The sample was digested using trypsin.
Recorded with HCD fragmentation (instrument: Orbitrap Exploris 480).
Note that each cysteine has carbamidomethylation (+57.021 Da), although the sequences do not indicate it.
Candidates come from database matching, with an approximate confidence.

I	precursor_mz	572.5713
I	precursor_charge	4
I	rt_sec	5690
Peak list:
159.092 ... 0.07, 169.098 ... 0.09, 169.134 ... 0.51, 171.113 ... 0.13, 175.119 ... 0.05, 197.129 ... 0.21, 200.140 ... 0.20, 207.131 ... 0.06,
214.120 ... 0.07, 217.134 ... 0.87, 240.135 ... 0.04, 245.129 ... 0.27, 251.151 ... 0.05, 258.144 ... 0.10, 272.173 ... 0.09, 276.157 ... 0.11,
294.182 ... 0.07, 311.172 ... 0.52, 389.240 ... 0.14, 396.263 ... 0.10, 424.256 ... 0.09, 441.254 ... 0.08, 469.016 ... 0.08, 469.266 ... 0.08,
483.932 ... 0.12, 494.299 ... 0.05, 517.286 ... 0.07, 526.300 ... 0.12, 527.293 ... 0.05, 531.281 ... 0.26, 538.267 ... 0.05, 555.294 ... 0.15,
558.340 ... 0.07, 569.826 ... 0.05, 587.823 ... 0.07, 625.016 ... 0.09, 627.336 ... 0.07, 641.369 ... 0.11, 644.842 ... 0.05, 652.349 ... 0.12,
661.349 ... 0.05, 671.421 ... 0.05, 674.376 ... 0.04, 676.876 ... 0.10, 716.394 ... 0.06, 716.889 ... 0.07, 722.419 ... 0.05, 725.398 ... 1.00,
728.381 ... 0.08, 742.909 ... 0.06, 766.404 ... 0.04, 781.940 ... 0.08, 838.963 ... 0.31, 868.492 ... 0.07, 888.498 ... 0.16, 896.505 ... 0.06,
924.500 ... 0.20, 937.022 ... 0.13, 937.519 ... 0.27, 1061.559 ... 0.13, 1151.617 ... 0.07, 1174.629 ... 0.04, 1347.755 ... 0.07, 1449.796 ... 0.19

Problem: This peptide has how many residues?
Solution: The peptide is 20 residues long.

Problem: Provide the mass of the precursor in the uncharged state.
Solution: 2286.256 Da, from (m/z − 1.00728) × 4.

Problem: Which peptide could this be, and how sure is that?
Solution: AVPFPVNIPVDRPYPVHIEK
Confidence in the match: near certain, 99%

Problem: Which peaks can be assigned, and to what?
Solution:
* 171.113 = b2+
* 258.144 = y2-H2O+
* 276.157 = y2+
* 311.172 = PVN internal
* 389.240 = y3+
* 424.256 = PVNI internal
* 483.932 = y12+++
* 526.300 = y4+
* 555.294 = PFPVN internal
* 569.826 = y9++
* 625.016 = y16+++
* 627.336 = y10++
* 676.876 = y11++
* 716.394 = y12-H2O++
* 716.889 = y12-NH3++
* 722.419 = y6+
* 725.398 = b7+
* 781.940 = y13++
* 838.963 = y14++
* 888.498 = y15++
* 937.022 = y16++
* 937.519 = y16++ isotope
* 1449.796 = y12+

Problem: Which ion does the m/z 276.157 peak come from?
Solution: The peak at m/z 276.157 is y2+: the last 2 residues (EK), charge 1+.

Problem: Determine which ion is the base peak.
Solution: The peak at m/z 725.398 is b7+: the first 7 residues (AVPFPVN), charge 1+.

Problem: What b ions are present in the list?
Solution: b2 and b7.